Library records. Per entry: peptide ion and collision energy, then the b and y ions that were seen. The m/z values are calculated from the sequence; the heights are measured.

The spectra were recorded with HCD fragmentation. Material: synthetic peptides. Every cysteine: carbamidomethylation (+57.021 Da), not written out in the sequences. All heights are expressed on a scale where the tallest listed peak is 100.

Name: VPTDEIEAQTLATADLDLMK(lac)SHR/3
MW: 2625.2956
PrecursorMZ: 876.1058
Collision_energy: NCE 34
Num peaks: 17
175.119 100 y1
197.128 29 b2
298.176 30 b3
312.178 14 y2
399.210 28 y3
599.326 19 y4
730.366 18 y5
784.372 21 b7
843.451 39 y6
958.477 40 y7
983.468 34 b9
1071.562 19 y8
1186.589 49 y9
1257.626 33 y10
1268.637 25 b12
1358.673 24 y11
1429.710 22 y12

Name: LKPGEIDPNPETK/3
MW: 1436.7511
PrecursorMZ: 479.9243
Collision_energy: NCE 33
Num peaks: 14
147.113 32 y1
237.632 8 y4++
242.186 15 b2
248.160 43 y2
343.179 22 y6++
377.211 9 b7++
474.256 100 y4
525.303 7 b5
588.299 18 y5
598.793 6 y11++
685.352 62 y6
753.414 20 b7
800.378 11 y7
1099.527 6 y10

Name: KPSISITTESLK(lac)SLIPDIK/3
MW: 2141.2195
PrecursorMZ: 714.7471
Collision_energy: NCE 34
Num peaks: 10
147.113 35 y1
157.097 9 b3++
260.197 55 y2
472.277 100 y4
585.361 19 y5
626.387 14 b6
785.477 46 y7
985.593 19 y8
1044.557 19 b10
1157.641 19 b11

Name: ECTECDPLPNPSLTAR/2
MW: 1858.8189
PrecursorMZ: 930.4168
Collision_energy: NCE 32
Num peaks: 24
175.119 9 y1
246.156 5 y2
290.081 19 b2
347.204 14 y3
391.128 16 b3
428.238 5 y8++
460.288 3 y4
520.171 5 b4
533.306 5 y10++
644.373 35 y6
680.201 2 b5
735.356 1 y13++
758.416 10 y7
795.228 2 b6
855.468 100 y8
865.895 1 y15++
968.552 9 y9
1005.365 12 b8
1065.605 93 y10
1102.418 1 b9
1180.632 16 y11
1340.663 11 y12
1469.705 8 y13
1570.753 1 y14

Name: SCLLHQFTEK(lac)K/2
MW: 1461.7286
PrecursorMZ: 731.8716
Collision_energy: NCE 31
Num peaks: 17
147.113 100 y1
347.229 74 y2
361.154 3 b3
443.716 3 b7++
476.271 5 y3
495.256 39 y7++
551.798 8 y8++
577.319 26 y4
608.340 5 y9++
658.819 4 b10++
724.388 20 y5
852.446 38 y6
987.472 5 b8
989.505 58 y7
1102.589 20 y8
1116.514 1 b9
1215.673 14 y9

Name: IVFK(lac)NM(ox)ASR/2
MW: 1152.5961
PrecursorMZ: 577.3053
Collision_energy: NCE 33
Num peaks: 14
175.119 24 y1
213.160 41 b2
262.151 8 y2
333.188 11 y3
360.228 2 b3
397.695 9 y6++
471.229 33 y7++
480.223 7 y4
520.763 4 y8++
560.344 1 b4
594.266 63 y5
794.383 41 y6
941.451 100 y7
1040.519 18 y8

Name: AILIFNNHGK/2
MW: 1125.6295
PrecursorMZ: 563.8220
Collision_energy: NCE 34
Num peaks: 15
147.113 10 y1
185.128 72 b2
204.134 7 y2
298.213 38 b3
341.193 20 y3
358.677 7 y6++
411.297 2 b4
415.219 9 y7++
455.236 10 y4
471.761 18 y8++
528.303 2 y9++
569.279 23 y5
716.347 100 y6
829.432 55 y7
942.516 56 y8

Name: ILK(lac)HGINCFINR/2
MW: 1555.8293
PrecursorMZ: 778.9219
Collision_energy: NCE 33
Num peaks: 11
175.119 58 y1
227.175 28 b2
289.162 35 y2
402.246 22 y3
427.292 100 b3
549.314 19 y4
564.350 29 b4
621.372 30 b5
734.456 19 b6
848.499 8 b7
993.493 70 y8

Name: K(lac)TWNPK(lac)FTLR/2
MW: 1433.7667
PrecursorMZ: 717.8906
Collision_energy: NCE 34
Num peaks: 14
175.119 52 y1
288.203 7 y2
302.171 18 b2
389.251 9 y3
417.248 11 y6++
488.250 10 b3
536.319 12 y4
602.293 4 b4
699.346 2 b5
736.435 7 y5
833.488 100 y6
947.531 35 y7
1133.610 56 y8
1234.658 18 y9